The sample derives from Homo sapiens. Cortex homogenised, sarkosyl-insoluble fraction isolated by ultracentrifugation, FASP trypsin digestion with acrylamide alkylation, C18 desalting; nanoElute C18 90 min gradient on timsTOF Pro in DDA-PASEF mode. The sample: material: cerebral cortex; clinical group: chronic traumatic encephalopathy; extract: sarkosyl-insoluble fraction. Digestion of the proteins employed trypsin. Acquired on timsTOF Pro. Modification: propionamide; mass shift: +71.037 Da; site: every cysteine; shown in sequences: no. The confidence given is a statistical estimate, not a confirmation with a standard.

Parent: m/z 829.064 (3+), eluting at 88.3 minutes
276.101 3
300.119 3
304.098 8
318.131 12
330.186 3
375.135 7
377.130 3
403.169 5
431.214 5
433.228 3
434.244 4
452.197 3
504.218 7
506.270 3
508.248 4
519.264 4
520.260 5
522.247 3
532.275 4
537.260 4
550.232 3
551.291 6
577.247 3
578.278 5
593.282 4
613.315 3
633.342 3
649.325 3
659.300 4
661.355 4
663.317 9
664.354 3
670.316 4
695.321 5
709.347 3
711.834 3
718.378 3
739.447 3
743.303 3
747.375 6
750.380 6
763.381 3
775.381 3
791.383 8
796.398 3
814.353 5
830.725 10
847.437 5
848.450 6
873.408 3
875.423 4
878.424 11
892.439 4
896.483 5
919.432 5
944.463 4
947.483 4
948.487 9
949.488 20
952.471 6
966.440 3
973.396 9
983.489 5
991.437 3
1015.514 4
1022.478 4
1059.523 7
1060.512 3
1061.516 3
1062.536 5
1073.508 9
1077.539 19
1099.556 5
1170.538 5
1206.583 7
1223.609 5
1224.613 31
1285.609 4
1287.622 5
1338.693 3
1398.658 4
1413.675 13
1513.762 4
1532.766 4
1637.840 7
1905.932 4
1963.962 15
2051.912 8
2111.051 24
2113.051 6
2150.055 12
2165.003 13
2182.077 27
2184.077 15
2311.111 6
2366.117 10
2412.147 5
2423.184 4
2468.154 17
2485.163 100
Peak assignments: 434.244 y3 +LCK, 791.383 y6 +VEE, 878.424 y7 +S, 508.248 y8++ +H, 1963.962 y17, 2111.051 y18 +F, 2182.077 y19 +A, 2311.111 y20 +E, 304.098 b2 +CE, 375.135 b3 +A, 973.396 b8, 1413.675 b12, 2051.912 b18, 2165.003 b19 +L, 276.101 a2, 2485.163 p
Rank 1: CEAFGWHAIIVDGHSVEELCK (confidence 99%)
PTMs: only the fixed ones
Calculated mass: 2484.1566 Da
Matched intensity: 36%
Bond coverage: 11 of 20
Protein's organism: Homo sapiens
Order not shown by the fragments: G5-A8, I9-D12, V16-E18, C20-K21